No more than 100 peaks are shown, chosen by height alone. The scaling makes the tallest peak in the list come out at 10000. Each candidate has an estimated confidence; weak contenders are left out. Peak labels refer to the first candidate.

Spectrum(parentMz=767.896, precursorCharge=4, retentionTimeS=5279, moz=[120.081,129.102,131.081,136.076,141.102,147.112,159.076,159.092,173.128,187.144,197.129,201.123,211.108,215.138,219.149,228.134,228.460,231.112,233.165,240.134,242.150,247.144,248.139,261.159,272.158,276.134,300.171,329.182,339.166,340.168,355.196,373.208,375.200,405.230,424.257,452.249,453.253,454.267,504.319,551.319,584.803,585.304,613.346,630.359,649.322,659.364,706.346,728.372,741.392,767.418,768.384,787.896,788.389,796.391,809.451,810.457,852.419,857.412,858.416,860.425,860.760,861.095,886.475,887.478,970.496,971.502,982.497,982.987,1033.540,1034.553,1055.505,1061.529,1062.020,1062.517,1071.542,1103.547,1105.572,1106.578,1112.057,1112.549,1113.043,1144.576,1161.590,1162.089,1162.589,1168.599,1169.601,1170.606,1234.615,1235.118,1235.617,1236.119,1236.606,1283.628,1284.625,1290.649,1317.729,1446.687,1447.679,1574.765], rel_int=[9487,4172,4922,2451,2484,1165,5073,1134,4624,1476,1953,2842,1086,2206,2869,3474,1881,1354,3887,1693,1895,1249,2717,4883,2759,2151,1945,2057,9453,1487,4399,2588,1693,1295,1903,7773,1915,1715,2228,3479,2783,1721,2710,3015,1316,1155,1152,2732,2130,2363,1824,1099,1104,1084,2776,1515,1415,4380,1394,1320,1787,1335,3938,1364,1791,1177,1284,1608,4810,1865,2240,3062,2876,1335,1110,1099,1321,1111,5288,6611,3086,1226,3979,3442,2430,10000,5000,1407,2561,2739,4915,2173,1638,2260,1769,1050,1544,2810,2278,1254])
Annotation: y1 at 147.11 | y4 at 613.35 | y5 at 728.37 | y6 at 857.41 | y7 at 970.50 | y8 at 1071.54 | y9 at 1168.60 | y9²⁺ at 584.80 | y10 at 1283.63 | y11 at 1446.69 | y12 at 1574.77 | y12²⁺ at 787.90 | y13²⁺ at 852.42 | y15²⁺ at 982.50 | y17²⁺ at 1061.53 | y18²⁺ at 1112.06 | y19²⁺ at 1161.59 | b2 at 159.08 | b3 at 272.16 | b4 at 373.21 | b11 at 1105.57 | y1-H2O at 129.10 | y21-NH3²⁺ at 1290.65 | b4-H2O at 355.20 | b5-H2O at 454.27 | b12-NH3 at 1235.62 | a2 at 131.08 | internal-TV-CO at 173.13 | internal-LT-CO at 187.14 | internal-LT-H2O at 197.13 | internal-TV at 201.12 | internal-LT at 215.14 | internal-FV-CO at 219.15 | internal-VQ at 228.13 | internal-FI-CO at 233.17 | internal-FV at 247.14 | internal-QF-CO at 248.14 | internal-FI at 261.16 | internal-QF at 276.13 | internal-TVQ at 329.18 | internal-VQF at 375.20 | imm(F) at 120.08 | imm(Y) at 136.08 | y9²⁺ iso1 at 585.30 | y6 iso1 at 858.42 | y7 iso1 at 971.50 | b11 iso1 at 1106.58 | y18²⁺ iso1 at 1112.55 | y18²⁺ iso2 at 1113.04 | y19²⁺ iso1 at 1162.09 | y19²⁺ iso2 at 1162.59 | y9 iso1 at 1169.60 | y9 iso2 at 1170.61 | y10 iso1 at 1284.63 | y11 iso1 at 1447.68
Possible peptides: {"SALTVQFVTGTFIEKYDPTIEDFYRK": "99%"}
Theoretical neutral mass: 3067.5543 Da
Bonds covered: 18 of 25
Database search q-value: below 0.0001
Precursor neutral mass: 3067.555 Da
Stretches of unproven order: S1-A2, V5-F7, G10-T11, F12-I13, F23-R25

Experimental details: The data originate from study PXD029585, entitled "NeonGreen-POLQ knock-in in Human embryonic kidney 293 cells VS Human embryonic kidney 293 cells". Sample: Homo sapiens. Conditions of this sample: strain: HEK-293T; material: nuclear extract; extract: mNeonGreen-Trap immunoprecipitation. The sample was digested using trypsin. Mass spectrometer Orbitrap Exploris 480, fragmentation HCD.